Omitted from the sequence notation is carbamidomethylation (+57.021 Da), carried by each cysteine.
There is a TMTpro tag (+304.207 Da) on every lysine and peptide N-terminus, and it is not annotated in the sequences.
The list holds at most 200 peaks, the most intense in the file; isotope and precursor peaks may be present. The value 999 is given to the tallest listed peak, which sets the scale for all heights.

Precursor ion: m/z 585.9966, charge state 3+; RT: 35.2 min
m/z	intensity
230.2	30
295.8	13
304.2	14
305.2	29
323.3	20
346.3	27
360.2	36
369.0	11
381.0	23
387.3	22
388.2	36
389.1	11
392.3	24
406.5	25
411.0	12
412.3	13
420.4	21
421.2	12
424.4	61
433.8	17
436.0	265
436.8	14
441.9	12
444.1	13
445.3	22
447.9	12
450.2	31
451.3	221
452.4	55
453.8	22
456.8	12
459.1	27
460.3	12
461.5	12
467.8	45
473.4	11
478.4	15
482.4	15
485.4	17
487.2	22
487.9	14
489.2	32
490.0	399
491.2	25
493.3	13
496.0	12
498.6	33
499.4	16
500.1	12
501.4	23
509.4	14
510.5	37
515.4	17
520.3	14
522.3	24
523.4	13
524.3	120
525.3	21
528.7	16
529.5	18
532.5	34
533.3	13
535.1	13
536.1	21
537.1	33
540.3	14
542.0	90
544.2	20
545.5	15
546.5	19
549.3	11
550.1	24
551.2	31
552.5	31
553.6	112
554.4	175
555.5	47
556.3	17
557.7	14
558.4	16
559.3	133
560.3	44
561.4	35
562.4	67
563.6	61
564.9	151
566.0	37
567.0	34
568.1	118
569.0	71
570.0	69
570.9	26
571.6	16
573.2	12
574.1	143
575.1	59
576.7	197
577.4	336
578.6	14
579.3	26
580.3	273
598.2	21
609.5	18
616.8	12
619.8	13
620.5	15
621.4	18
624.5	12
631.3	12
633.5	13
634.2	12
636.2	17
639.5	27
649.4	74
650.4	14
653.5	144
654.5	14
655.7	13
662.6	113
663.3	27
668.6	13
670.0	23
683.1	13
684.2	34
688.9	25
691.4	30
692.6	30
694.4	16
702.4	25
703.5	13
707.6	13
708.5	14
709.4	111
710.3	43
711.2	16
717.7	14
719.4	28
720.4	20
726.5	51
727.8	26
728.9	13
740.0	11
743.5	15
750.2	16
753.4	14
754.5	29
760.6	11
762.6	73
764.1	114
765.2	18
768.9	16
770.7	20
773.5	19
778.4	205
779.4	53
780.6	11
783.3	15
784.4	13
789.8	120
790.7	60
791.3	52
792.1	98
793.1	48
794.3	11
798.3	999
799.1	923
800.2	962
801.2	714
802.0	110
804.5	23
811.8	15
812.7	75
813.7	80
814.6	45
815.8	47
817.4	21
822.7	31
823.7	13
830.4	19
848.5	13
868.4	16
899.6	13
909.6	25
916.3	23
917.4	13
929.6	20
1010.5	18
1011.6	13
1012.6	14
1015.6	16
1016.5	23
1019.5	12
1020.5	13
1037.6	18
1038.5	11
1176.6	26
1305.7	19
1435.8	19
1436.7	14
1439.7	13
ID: REEQSLEEK
Certainty: high
Not ruled out: none close
Calculated mass: 1754.9660 Da | Intensity explained: 8% | Source protein: Poly [ADP-ribose] polymerase (Parp14, F1LZ05) | Species: Rattus norvegicus
Peak identities:
m/z 424.4: b4++
m/z 451.3: y1+
m/z 452.4: y1+ isotope
m/z 467.8: b5++
m/z 524.3: b6++
m/z 653.5: b8++
m/z 702.4: b3-NH3+
m/z 703.5: b3-NH3+ isotope
m/z 709.4: y3+
m/z 710.3: y3+ isotope
m/z 719.4: b3+
m/z 909.6: y5+
m/z 1176.6: b7+

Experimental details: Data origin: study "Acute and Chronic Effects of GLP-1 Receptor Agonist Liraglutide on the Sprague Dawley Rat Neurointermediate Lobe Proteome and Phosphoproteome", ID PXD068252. Sample species: Rattus norvegicus. The sample: material: neurointermediate lobe of pituitary; strain: Sprague Dawley; fraction: 10. Digestion of the proteins employed trypsin. Which instrument and fragmentation? Orbitrap Fusion Lumos and CID. Fragment m/z values are accurate only to about 0.5.